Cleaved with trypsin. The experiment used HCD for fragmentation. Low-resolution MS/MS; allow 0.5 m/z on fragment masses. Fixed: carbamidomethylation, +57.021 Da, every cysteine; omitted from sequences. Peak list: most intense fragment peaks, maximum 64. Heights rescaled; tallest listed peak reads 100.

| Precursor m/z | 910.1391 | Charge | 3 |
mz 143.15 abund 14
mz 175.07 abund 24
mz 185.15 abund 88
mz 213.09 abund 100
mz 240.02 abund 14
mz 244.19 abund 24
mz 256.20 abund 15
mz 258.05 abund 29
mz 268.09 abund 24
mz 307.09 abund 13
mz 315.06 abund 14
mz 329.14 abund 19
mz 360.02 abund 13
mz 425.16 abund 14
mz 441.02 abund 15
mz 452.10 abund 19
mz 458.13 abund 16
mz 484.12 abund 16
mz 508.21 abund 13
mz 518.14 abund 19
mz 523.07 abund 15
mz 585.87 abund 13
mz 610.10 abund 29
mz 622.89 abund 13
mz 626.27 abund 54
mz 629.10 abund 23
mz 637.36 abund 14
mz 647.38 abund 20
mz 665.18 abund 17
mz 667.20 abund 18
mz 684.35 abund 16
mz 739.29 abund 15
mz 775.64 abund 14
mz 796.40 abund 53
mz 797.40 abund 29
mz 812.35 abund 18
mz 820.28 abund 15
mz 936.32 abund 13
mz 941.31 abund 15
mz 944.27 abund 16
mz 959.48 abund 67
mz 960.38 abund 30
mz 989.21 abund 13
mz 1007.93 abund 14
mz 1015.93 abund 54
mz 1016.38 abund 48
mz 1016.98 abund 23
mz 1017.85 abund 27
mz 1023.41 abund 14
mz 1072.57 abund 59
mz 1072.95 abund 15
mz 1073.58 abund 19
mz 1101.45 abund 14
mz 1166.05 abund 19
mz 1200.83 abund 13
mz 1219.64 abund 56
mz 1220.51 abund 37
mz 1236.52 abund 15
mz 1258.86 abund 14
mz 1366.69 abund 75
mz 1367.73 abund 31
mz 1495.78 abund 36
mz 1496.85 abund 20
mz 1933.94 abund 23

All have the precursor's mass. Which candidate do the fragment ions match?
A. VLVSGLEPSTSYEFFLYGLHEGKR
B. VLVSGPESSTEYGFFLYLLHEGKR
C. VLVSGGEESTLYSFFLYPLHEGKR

Candidate A. The counts of b and y ions that match are 17 for A, 9 for B and 10 for C.

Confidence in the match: very strong
Fragment ions: 175.07 y1+, 626.27 y5+, 796.40 y7+, 959.48 y8+, 1072.57 y9+, 1219.64 y10+, 1366.69 y11+, 684.35 y11++, 1495.78 y12+, 1933.94 y16+, 1015.93 y17++, 1166.05 y20++, 1258.86 y22++, 213.09 b2+, 185.15 a2+, 739.29 y6+ or y12-H2O++, 797.40 y7+ iso1, 960.38 y8+ iso1, 1220.51 y10+ iso1, 1367.73 y11+ iso1, 1496.85 y12+ iso1